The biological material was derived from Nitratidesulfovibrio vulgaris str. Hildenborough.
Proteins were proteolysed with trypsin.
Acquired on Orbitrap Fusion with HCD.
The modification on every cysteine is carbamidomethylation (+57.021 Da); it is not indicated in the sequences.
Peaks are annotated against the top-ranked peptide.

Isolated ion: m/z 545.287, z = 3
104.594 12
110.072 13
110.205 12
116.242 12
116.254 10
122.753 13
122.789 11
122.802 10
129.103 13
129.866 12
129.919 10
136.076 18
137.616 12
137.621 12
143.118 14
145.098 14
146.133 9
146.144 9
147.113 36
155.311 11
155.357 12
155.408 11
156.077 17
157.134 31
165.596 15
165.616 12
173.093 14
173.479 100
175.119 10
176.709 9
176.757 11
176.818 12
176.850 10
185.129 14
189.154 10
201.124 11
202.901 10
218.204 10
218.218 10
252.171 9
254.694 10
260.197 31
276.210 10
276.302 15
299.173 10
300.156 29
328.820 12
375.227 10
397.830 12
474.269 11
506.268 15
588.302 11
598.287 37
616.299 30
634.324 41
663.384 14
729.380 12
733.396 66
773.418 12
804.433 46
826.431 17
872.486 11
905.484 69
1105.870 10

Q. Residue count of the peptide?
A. Number of residues: 16.

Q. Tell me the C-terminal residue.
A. Lysine, written K.

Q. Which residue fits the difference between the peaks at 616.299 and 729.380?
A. The gap amounts to 113.081; the matching residue is leucine or isoleucine (L/I) at residue mass 113.084.

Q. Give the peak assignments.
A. y1 at 147.11; y2 at 260.20; y3 at 375.23; y4 at 506.27; y5 at 634.32; y6 at 733.40; y7 at 804.43; y8 at 905.48; b2 at 185.13; b7 at 616.30; b8 at 729.38; y1-H2O at 129.10; b7-H2O at 598.29; a2 at 157.13; a7 at 588.30; internal-AVQ at 299.17; internal-EGI at 300.16

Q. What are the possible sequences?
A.
#1 IAGTSEGITAVQMDIK [very high, 99%]

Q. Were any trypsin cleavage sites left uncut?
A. None were missed.

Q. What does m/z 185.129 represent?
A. That's b2 at m/z 185.129, in other words the first 2 residues (IA), charge 1+.

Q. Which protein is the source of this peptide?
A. Polyribonucleotide nucleotidyltransferase (pnp, Q72ER6), residues 501 to 516.